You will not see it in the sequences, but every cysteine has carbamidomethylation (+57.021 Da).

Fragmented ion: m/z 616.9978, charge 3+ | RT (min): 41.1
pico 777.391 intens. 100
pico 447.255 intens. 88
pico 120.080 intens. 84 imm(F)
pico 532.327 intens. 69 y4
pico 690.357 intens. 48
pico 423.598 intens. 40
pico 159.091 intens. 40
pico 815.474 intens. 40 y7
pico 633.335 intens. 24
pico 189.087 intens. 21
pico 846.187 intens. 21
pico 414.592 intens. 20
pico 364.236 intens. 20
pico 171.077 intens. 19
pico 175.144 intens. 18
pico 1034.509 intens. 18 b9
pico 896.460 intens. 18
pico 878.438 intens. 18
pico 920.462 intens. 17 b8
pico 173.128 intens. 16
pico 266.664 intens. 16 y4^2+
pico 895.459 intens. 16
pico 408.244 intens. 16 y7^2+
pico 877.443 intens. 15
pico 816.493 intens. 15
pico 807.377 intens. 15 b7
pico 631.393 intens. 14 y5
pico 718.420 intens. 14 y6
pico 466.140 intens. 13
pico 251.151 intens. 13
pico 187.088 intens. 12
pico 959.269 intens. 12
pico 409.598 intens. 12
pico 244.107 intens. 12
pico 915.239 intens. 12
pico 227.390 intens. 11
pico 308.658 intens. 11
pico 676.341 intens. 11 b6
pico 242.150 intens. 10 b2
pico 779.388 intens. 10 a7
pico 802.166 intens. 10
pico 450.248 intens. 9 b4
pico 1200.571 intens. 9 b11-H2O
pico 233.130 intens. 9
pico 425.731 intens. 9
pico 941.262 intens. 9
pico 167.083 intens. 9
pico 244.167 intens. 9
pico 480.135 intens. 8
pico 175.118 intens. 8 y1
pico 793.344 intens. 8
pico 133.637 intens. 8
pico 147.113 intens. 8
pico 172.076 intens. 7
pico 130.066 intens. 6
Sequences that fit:
1. LQAHPEMLNPSVPLFR	99%
Modifications: none
Mass error: -0.0 ppm
Matched intensity: 32%
Bonds covered: 10 of 15
Protein: Glyoxylate/hydroxypyruvate reductase A (ghrA, P75913)
Species: Escherichia coli
Measured neutral mass: 1847.972 Da
Order taken from the database: L1-Q2, A3-H4, P5-E6, P13-F15

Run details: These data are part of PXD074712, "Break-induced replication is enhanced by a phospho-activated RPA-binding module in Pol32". Species listed for the study: Escherichia coli and Saccharomyces cerevisiae. Sample conditions: material: recombinant Trx-Pol32 RBM (aa 248-264) fusion protein expressed in E. coli; treatment: in vitro kinase reaction with TAP-tagged Cdc7. The enzyme used for digestion was trypsin. For these measurements the instrument was Orbitrap Exploris 480 and fragmentation was done by HCD.